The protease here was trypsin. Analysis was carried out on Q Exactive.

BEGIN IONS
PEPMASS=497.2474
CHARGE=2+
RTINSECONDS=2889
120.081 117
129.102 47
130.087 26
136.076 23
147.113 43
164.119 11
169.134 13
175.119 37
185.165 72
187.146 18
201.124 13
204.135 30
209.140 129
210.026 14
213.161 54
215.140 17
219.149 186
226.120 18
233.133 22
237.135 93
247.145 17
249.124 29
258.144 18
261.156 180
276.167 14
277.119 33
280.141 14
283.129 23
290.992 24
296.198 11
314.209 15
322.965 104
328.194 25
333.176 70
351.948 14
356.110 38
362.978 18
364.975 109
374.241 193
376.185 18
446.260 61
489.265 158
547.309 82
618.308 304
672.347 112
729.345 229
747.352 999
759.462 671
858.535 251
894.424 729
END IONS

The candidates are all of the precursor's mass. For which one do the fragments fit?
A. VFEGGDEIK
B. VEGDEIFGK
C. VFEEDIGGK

Answer: C (VFEEDIGGK).

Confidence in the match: high, 99%
Annotated peaks: 747.352 = y7, 894.424 = y8, 618.308 = y6, 729.345 = y7-H2O, 374.241 = y4, 219.149 = a2, 261.156 = y3, 489.265 = y5, 120.081 = Imm-F, 129.102 = y1-H2O, 147.113 = y1, 277.119 = int FE, 204.135 = y2, 249.124 = int FE-CO, 130.087 = y1-NH3, 376.185 = b3, 247.145 = b2